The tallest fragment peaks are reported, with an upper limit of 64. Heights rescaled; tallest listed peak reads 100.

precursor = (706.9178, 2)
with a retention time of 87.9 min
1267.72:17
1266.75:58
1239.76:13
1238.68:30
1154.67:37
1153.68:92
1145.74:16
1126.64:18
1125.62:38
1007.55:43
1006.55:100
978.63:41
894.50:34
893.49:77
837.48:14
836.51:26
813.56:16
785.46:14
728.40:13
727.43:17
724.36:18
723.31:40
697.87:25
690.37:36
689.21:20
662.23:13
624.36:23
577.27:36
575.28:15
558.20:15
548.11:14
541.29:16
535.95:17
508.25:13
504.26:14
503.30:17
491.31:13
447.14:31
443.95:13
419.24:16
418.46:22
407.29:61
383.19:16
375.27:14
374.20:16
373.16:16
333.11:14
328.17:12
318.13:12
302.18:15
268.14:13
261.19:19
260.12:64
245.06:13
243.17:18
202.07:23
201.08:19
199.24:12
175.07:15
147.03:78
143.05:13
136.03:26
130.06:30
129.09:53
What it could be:
* [Gln->pyro-Glu]-QRDGIAVIGIFLK [0.99]
Modifications: cyclisation to pyroglutamate on the N-terminus; Chemical formula: C66H109N17O17; Monoisotopic mass: 1411.8187 Da; Explained intensity: 59%; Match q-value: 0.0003; Protein: Carbonic anhydrase 3 (CA3, P07451); Protein's organism: Homo sapiens; Measured neutral mass: 1411.821 Da
Peak identities:
  129.09 y1-H2O
  147.03 y1
  243.17 y2-NH3
  260.12 y2
  268.14 b2
  383.19 b3
  407.29 y3
  503.30 y4-NH3
  577.27 y5
  624.36 b6
  690.37 y6
  697.87 precursor-H2O²⁺
  723.31 b7
  724.36 b7 isotope
  836.51 b8
  837.48 b8 isotope
  893.49 b9
  894.50 b9 isotope
  1006.55 b10
  1007.55 b10 isotope
  1145.74 y11
  1153.68 b11
  1154.67 b11 isotope
  1266.75 b12
  1267.72 b12 isotope

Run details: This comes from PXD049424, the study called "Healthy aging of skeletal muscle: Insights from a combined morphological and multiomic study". Material from Homo sapiens was analysed. Recorded for this sample: material: skeletal muscle biopsy; clinical group: healthy (no neuromuscular disorder); extract: whole tissue protein lysate, tryptic digest. The protein sample was treated with trypsin for digestion. Spectra from Orbitrap Fusion Lumos, fragmentation method HCD. Fragments were measured at unit resolution, so match them within 0.5 m/z.